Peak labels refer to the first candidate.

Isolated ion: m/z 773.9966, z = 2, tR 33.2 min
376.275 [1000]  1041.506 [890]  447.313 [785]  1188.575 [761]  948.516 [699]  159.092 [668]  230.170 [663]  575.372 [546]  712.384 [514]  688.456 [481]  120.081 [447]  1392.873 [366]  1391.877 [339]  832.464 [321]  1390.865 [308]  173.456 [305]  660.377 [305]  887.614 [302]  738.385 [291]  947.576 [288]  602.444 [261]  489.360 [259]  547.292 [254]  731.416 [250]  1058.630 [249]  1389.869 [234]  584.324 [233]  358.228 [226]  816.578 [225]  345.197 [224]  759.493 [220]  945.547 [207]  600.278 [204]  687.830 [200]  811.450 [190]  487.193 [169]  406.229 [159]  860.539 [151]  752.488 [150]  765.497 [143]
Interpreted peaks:
ion	m/z
y1 +K[+229.1629]	376.275
y2 +L	489.360
y3 +L	602.444
y5 +TI	816.578
y6 +A	887.614
b1 +[+229.1629]-D	345.197
b3 +TT	547.292
b4 +I	660.377
b5 +A	731.416
b6 +T	832.464
b7 +I	945.547
b8 +L	1058.630
intact tag	230.170
Possible identities: {"[+229.1629]-DTTIATILLK[+229.1629]": "99%"}
Calculated mass: 1545.9747 Da; Error: +2.5 ppm; Source protein: A-kinase anchor protein 3 (AKAP3, O75969); Location: 310-319; Organism: Homo sapiens; Neutral mass: 1545.979 Da; Residues the ladder does not order: none

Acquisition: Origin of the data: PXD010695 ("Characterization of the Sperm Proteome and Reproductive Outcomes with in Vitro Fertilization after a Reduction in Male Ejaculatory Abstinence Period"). The specimen is from Homo sapiens. Experimental condition: material: sperm from semen; clinical group: normal. Proteins were subjected to digestion with trypsin. Instrument: Orbitrap Fusion, HCD.